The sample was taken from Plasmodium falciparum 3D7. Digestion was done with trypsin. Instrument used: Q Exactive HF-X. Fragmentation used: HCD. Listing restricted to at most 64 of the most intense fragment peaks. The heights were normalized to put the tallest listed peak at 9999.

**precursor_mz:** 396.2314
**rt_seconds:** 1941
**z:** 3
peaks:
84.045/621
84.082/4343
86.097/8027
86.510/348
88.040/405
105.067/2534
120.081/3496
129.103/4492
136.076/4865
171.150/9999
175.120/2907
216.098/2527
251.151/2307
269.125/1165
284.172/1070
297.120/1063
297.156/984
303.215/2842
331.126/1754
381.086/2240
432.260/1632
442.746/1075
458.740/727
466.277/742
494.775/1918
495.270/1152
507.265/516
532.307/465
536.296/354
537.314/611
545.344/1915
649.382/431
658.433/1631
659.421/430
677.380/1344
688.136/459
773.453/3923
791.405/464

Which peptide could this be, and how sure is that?
1) VVSQDLLEKR | 99%

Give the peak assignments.
84.045,Imm-E-H2O
84.082,Imm-K-NH3
86.097,Imm-L/I
88.040,Imm-D
171.150,a2
175.120,y1
216.098,int. SQ
303.215,y2
331.126,int. SQD
432.260,y3
442.746,y7-NH3++
494.775,y8++
545.344,y4
658.433,y5
773.453,y6

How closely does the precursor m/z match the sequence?
The error is +0.5 ppm, given a calculated m/z of 396.2312.

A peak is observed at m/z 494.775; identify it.
m/z 494.775 is due to y8++, that is, the last 8 residues (SQDLLEKR), charge 2+.

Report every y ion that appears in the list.
y1, y2, y3, y4, y5, y6 and y8.